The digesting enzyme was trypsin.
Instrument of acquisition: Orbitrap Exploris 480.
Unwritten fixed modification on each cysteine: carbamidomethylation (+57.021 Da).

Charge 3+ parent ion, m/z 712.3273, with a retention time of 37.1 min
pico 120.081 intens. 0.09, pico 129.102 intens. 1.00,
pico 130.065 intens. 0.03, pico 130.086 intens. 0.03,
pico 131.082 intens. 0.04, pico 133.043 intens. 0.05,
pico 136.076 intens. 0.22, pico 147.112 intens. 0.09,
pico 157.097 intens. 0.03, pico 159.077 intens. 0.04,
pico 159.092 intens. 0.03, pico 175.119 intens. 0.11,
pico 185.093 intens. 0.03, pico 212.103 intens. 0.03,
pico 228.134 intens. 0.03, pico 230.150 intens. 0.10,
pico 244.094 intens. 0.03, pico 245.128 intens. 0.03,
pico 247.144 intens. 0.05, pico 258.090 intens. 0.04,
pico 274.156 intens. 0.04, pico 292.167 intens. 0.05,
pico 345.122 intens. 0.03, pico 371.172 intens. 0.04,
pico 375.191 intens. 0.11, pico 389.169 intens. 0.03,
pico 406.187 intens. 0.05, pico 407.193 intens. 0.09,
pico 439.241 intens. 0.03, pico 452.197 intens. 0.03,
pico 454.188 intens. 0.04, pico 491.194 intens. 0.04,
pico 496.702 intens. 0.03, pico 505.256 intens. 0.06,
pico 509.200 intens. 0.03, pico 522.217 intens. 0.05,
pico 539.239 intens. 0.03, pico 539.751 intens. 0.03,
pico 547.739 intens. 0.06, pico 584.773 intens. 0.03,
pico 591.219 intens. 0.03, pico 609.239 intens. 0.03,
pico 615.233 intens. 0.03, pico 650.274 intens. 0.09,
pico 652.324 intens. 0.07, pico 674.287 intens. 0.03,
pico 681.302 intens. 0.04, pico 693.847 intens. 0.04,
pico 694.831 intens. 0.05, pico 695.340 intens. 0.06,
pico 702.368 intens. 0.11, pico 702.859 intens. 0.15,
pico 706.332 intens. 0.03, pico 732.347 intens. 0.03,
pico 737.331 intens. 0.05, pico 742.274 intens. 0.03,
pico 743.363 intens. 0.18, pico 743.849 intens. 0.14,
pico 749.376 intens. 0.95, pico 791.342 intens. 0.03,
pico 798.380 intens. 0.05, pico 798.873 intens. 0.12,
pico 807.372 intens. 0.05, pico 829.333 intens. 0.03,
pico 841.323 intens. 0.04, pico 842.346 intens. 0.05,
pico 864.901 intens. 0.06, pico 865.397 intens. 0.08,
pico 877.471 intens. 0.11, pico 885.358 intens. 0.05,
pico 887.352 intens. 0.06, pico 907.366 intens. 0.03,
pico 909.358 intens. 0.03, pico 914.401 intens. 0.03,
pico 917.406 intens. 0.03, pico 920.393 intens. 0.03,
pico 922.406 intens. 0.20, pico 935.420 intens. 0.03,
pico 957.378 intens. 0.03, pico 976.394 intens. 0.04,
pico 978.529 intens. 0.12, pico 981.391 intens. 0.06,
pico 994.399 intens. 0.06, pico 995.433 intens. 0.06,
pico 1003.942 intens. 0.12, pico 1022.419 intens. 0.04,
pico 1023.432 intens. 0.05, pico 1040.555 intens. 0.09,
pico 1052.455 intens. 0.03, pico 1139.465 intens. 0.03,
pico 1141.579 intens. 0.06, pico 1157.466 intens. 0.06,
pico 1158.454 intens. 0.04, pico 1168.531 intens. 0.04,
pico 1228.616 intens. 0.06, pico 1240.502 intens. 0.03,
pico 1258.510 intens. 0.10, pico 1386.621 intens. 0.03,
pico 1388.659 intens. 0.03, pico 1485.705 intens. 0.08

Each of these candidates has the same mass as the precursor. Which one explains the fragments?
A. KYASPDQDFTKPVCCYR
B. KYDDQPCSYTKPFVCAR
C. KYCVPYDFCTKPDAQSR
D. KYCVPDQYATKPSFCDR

Option B: KYDDQPCSYTKPFVCAR. Looking at matched b and y ions, we get 6 for A, 30 for B, 6 for C and 5 for D.

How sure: confident
Marked peaks:
mz,ion
749.376,y6
136.076,Y immonium
922.406,y15(2+)
743.363,y12(2+)
798.873,y13-NH3(2+)
1003.942,y16(2+)
978.529,y8
175.119,y1
877.471,y7
375.191,y6(2+)
230.150,internal TK
1258.510,b10
407.193,b3
120.081,F immonium
650.274,b5
1485.705,y12
865.397,b14(2+)
652.324,y5
1157.466,b9
1141.579,y9
1228.616,y10
864.901,y14(2+)
505.256,y4
995.433,y16-NH3(2+)
994.399,b8
133.043,C(cam) immonium
522.217,b4
406.187,y3
247.144,internal FV
737.331,internal PCSYTK
292.167,b2
798.380,y13-H2O(2+)
807.372,y13(2+)
694.831,y11(2+)
258.090,internal PC
454.188,b7(2+)
274.156,b2-H2O
976.394,b8-H2O
706.332,parent-H2O(3+)
732.347,y6-NH3
907.366,b7
1386.621,b11
439.241,y7(2+)
1139.465,b9-H2O
609.239,internal PCSYT
1388.659,y11
245.128,internal PF
345.122,internal PCS
1240.502,b10-H2O
244.094,internal DQ